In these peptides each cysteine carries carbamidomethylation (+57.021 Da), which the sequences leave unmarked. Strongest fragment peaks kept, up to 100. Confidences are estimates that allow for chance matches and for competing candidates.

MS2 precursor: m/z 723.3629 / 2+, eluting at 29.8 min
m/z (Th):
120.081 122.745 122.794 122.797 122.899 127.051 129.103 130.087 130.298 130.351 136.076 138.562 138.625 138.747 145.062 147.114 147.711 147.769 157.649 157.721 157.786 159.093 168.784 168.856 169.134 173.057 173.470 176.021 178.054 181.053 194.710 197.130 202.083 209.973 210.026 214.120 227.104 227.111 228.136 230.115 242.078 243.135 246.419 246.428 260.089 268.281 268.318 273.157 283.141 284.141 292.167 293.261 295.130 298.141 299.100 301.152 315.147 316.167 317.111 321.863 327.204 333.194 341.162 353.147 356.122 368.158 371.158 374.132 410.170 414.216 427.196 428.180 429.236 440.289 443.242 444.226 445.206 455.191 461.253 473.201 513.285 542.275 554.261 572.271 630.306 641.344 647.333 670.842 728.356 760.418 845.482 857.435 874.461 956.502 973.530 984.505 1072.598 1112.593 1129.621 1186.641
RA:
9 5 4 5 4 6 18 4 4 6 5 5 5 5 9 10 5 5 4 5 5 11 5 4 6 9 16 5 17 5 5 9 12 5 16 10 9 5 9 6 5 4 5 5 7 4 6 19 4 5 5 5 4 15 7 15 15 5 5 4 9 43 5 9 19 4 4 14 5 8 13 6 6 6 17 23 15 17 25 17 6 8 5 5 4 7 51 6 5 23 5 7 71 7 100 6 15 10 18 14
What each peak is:
* 129.10 = y1-18
* 130.09 = y1-17
* 145.06 = a2
* 147.11 = y1
* 159.09 = imm(W)
* 173.06 = b2
* 202.08 = internal-SGG
* 214.12 = internal-VN
* 228.14 = internal-NL
* 242.08 = b3-18
* 260.09 = b3
* 299.10 = b4-18
* 301.15 = internal-SGGV
* 315.15 = internal-WQ
* 316.17 = y2-17
* 317.11 = b4
* 327.20 = internal-VNL
* 333.19 = y2
* 356.12 = b5-18
* 374.13 = b5
* 414.22 = internal-NLW
* 443.24 = y3-18
* 444.23 = y3-17
* 445.21 = a6
* 455.19 = b6-18
* 461.25 = y3
* 473.20 = b6
* 513.29 = internal-VNLW
* 542.28 = internal-NLWQ
* 554.26 = b7-18
* 572.27 = b7
* 630.31 = y4-17
* 647.33 = y4
* 760.42 = y5
* 857.44 = y6-17
* 874.46 = y6
* 956.50 = y7-17
* 973.53 = y7
* 1072.60 = y8
* 1112.59 = y9-17
* 1129.62 = y9
* 1186.64 = y10
ID: GDSGGVVNLWQWK (99%)
PTMs: none | Elemental formula: C66H96N18O19 | Theoretical neutral mass: 1444.7099 Da | Precursor error: +0.9 ppm | Share of listed intensity explained: 65% | Bonds covered: 11 of 12 | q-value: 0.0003 | Neutral mass: 1444.711 Da | Cleavage: one end was not made by the enzyme | Order taken from the database: G1-D2

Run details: Derived from Candidatus Kuenenia stuttgartensis. Conditions of this sample: run type: fraction series; strain: CSTR1; material: cell extract; extract: size exclusion fraction F4 (0.5 mL); fraction: F4. Protein cleavage by trypsin. Acquisition details: instrument Orbitrap Fusion, fragmentation HCD.